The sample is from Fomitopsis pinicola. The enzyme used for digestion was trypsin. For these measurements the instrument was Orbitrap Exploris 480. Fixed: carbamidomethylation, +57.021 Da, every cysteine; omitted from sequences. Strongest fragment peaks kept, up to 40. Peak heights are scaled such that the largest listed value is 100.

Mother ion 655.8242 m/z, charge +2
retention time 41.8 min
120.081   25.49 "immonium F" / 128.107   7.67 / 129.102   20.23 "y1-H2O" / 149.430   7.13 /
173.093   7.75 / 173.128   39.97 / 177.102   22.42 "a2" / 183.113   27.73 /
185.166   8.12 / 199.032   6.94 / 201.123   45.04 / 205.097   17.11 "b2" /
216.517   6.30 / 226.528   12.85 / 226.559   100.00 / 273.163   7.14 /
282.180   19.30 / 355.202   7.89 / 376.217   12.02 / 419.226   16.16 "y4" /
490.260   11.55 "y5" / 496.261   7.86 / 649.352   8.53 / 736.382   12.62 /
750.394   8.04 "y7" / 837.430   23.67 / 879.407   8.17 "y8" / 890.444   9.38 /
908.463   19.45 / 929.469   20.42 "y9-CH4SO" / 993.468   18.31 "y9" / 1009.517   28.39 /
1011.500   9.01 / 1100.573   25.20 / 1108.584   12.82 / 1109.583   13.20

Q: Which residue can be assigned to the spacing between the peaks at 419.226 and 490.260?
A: Difference 71.034, in line with alanine (A) (residue mass 71.037).

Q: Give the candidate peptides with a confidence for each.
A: GFINEM(ox)LAGSQK (confidence 0.99)